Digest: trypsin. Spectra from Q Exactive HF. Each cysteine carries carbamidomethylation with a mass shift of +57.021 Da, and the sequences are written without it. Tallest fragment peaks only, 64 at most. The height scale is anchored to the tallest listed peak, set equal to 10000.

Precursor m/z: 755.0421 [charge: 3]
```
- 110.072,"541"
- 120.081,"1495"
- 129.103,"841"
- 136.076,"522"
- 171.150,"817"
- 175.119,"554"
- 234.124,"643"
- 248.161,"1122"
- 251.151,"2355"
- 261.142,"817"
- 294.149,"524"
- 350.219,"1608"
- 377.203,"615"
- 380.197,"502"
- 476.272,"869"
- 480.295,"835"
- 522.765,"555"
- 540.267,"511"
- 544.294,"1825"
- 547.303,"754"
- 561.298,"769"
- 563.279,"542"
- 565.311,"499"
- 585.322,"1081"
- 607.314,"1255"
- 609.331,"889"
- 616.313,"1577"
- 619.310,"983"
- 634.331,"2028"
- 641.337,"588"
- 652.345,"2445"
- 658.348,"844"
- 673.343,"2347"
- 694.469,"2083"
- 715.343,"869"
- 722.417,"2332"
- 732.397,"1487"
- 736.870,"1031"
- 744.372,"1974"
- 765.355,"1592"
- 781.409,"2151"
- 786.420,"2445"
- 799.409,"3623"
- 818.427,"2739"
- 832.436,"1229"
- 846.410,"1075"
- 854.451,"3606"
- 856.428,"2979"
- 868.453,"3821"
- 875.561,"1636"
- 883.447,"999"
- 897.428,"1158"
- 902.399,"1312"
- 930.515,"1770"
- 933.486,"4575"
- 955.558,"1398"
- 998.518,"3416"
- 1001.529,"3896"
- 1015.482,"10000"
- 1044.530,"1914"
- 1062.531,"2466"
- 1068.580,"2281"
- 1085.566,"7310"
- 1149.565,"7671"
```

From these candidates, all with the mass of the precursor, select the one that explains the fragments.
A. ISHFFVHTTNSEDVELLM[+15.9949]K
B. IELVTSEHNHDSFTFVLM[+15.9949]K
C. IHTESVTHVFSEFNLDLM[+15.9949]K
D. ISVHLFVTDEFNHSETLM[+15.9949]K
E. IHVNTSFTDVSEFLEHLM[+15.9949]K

Answer: E
Matched b and y ions per candidate: 3 for A, 1 for B, 2 for C, 1 for D and 12 for E.

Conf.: secure
Fragment assignments: 110.072 [H immonium], 120.081 [F immonium], 129.103 [y1-H2O], 251.151 [b2], 294.149 [y2], 350.219 [b3], 380.197 [LEH internal], 480.295 [y4-CH4SO], 522.765 [y8-H2O^2], 544.294 [y4], 547.303 [b5-H2O], 565.311 [b5], 634.331 [b6-H2O], 652.345 [b6], 722.417 [y6-CH4SO], 781.409 [b7-H2O], 786.420 [y6], 799.409 [b7], 933.486 [y7], 1015.482 [b9], 1044.530 [y8-H2O], 1062.531 [y8], 1085.566 [y9-CH4SO], 1149.565 [y9]